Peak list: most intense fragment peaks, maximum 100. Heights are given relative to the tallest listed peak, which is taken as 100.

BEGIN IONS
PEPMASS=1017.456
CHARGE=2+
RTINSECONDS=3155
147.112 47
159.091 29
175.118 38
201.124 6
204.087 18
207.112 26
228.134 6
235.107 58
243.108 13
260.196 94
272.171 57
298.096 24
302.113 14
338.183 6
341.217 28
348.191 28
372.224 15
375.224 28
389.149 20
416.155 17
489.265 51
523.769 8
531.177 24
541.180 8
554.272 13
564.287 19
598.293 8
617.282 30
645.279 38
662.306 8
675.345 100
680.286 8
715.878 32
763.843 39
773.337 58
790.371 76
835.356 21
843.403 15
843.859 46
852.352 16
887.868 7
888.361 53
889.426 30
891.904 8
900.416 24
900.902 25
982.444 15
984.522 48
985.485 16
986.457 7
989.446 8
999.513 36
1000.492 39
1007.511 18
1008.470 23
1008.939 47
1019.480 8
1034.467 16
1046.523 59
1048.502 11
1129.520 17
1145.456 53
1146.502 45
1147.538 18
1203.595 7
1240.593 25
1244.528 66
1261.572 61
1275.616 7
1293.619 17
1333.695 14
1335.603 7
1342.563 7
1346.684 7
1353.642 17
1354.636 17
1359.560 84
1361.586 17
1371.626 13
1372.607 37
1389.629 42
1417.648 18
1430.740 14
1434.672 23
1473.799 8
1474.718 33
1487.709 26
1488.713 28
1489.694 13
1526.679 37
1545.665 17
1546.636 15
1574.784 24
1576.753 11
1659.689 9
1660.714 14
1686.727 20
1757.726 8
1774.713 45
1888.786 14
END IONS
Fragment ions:
y1 +K: 147.112
y2 +L: 260.196
y3 +D: 375.224
y4 +N: 489.265
y5 +W: 675.345
y6 +D: 790.371
y7 +V: 889.426
y10 +DQE: 1261.572
y11 +Q: 1389.629
y12 +H: 1526.679
y12++: 763.843
y13 +C(cam): 1686.727
y13++: 843.859
y14++ +I: 900.416
b2 +AY: 235.107
b3 +I: 348.191
b5 +C(cam)H: 645.279
b6 +Q: 773.337
b7 +D: 888.361
b9 +QE: 1145.456
b10 +V: 1244.528
b11 +D: 1359.560
b11++: 680.286
b12 +W: 1545.665
b13 +N: 1659.689
b14 +D: 1774.713
b14++: 887.868
y9-NH3: 1129.520
y11-H2O: 1371.626
y11-NH3: 1372.607
y13-NH3++: 835.356
y14-NH3++: 891.904
a2: 207.112
a5: 617.282
prec-NH3++: 1008.939
C(cam)H internal: 298.096
DW internal: 302.113
DWN internal: 416.155
C(cam)HQD internal: 541.180
imm(W): 159.091
Leading candidate: AYIC(cam)HQDQEVDWNDLK (prob. 99%)
Molecular formula: C88H128N24O30S | Bond coverage: 13 of 15 | From protein: pyridoxal 5'-phosphate synthase (100678935, A0A7M7QIQ2) | Taxon: Nasonia vitripennis | Measured neutral mass: 2032.897 Da | Stretches of unproven order: A1-Y2, Q8-E9

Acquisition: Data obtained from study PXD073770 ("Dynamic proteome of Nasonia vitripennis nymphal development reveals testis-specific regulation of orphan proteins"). The sample was taken from Nasonia vitripennis. Tissues crushed in liquid nitrogen, lysed in PBS with 0.1% SDS and protease inhibitors; 15 µg short-run SDS-PAGE, single band in-gel reduced, alkylated, trypsin-digested; label-free nanoLC-MS/MS on Q Exactive HF. The enzyme used for digestion was trypsin. Mass spectrometer used: Q Exactive HF.